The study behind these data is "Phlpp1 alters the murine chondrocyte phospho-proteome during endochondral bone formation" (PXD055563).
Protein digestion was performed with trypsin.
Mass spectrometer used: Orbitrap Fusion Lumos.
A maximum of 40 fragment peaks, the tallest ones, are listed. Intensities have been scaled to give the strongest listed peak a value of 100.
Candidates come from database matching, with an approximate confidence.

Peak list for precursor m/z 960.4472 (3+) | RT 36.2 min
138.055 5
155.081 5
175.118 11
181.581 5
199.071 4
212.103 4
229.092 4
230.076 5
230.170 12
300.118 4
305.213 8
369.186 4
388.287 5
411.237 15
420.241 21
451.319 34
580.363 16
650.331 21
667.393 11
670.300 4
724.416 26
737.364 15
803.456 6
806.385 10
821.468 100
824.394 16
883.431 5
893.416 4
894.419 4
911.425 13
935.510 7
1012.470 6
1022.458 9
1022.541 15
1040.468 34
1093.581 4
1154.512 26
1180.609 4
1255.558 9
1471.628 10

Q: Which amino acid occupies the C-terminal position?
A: Lysine (K)

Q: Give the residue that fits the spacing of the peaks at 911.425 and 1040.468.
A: gap=129.043; residue=glutamate (E); residue mass=129.043

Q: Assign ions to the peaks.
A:
ion	m/z
internal PG	155.081
internal NP	212.103
internal NN	229.092
internal DN	230.076
whole tag	305.213
y5²⁺	411.237
b1	420.241
y1	451.319
y2	580.363
b3	650.331
y3	667.393
y4	724.416
b4	737.364
y5-H2O	803.456
b5-H2O	806.385
y5	821.468
b5	824.394
a6	883.431
b6-H2O	893.416
b6-H2O+i	894.419
b6	911.425
y6	935.510
a7	1012.470
b7-H2O	1022.458
y7	1022.541
b7	1040.468
y8	1093.581
b8	1154.512
y9	1180.609
b9	1255.558
b11	1471.628

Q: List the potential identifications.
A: (tmtpro)-DTESSSENTTDNNSASNPGSEK(tmtpro) 99%

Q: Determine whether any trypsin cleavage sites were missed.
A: Missed cleavages: none.

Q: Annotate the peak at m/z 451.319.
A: m/z 451.319 is y1: the last residue (K), charge 1+.

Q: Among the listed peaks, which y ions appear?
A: y1, y2, y3, y4, y5, y6, y7, y8 and y9.

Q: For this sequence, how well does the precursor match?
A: The error is 0.0 ppm, given a calculated m/z of 960.4472.